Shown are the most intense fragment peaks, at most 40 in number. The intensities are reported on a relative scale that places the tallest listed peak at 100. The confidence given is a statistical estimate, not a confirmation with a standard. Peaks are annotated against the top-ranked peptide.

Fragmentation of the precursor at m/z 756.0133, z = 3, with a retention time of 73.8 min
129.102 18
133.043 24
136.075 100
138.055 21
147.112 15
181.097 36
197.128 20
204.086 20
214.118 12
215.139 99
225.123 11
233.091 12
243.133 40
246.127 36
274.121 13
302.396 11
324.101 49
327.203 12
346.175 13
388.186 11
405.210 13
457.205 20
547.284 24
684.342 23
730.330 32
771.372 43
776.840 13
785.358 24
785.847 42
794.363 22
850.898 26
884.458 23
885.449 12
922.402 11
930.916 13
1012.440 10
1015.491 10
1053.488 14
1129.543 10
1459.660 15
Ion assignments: 147.112 [y1] | 547.284 [y5] | 684.342 [y6] | 771.372 [y7] | 884.458 [y8] | 1015.491 [y9] | 1129.543 [y10] | 1459.660 [y13] | 730.330 [y13++] | 794.363 [y14++] | 850.898 [y15++] | 930.916 [y16++] | 1012.440 [y17++] | 243.133 [b2] | 129.102 [y1-H2O] | 785.358 [y14-H2O++] | 785.847 [y14-NH3++] | 922.402 [y16-NH3++] | 225.123 [b2-H2O] | 388.186 [b3-H2O] | 215.139 [a2] | 246.127 [int. C[Carbamidomethyl]I-CO] | 274.121 [int. C[Carbamidomethyl]I] | 324.101 [int. YC[Carbamidomethyl]] | 133.043 [imm C(cam)] | 136.075 [imm Y] | 885.449 [y8 13C]
Proposed peptides: {"EIYC[Carbamidomethyl]IQTNDNMLSHGNTQK": 0.99}
Modifications: carbamidomethylation on C4
Molecular formula: C93H148N28O34S2
Calculated monoisotopic mass: 2265.0154 Da
Error: +1.2 ppm
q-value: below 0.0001
Species: Mus musculus
Order not shown by the fragments: E1-I2, T7-D9, G15-Q18

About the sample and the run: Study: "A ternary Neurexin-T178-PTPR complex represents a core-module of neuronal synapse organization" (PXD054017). The study's record names Mus musculus and Rattus norvegicus. The digestion used trypsin. Fragmentation by HCD.